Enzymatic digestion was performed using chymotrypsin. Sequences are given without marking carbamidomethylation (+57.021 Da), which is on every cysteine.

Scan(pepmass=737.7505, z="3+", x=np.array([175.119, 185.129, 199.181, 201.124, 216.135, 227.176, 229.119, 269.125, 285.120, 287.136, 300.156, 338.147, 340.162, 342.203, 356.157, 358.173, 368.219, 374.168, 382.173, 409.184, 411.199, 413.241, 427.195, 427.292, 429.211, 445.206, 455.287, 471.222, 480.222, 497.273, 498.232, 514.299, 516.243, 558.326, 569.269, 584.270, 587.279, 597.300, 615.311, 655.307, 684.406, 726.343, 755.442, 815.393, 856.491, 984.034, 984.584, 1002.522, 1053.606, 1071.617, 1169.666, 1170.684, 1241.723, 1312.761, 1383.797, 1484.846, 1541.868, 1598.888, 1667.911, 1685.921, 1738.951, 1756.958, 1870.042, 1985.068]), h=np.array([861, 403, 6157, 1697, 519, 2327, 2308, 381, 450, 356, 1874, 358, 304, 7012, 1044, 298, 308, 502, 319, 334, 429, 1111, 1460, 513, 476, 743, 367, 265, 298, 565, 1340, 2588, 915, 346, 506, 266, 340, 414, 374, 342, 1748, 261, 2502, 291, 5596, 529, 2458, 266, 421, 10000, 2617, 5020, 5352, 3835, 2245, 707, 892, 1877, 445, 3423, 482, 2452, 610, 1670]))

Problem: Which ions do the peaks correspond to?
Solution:
ion	m/z
y1+	175.12
y4+	514.30
y6+	684.41
y7+	755.44
y8+	856.49
y9+	984.58
y10+	1071.62
y11+	1170.68
y12+	1241.72
y13+	1312.76
y14+	1383.80
y15+	1484.85
y16+	1541.87
y17+	1598.89
y18+	1685.92
y19+	1756.96
y20+	1870.04
y21+	1985.07
b2+	227.18
b3+	342.20
b4+	455.29
y2-NH3+	287.14
y4-NH3+	497.27
y10-H2O+	1053.61
y18-H2O+	1667.91
y19-H2O+	1738.95
y21-H2O++	984.03
a2+	199.18
a4+	427.29
LA internal	185.13
ID-CO internal	201.12
SK internal	216.14
ID internal	229.12
DLA internal	300.16
IDLA internal	413.24

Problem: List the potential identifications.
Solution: LIDLASGGTAAAVSKTAVAPIER (almost certain)

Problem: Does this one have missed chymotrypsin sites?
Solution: The peptide has 2, after L1 and L4.

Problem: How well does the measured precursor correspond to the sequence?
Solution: The calculated value is m/z 737.7496, and the resulting error is +1.2 ppm.

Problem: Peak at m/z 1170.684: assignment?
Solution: The ion at m/z 1170.684 is y11+, corresponding to the last 11 residues (VSKTAVAPIER), charge 1+.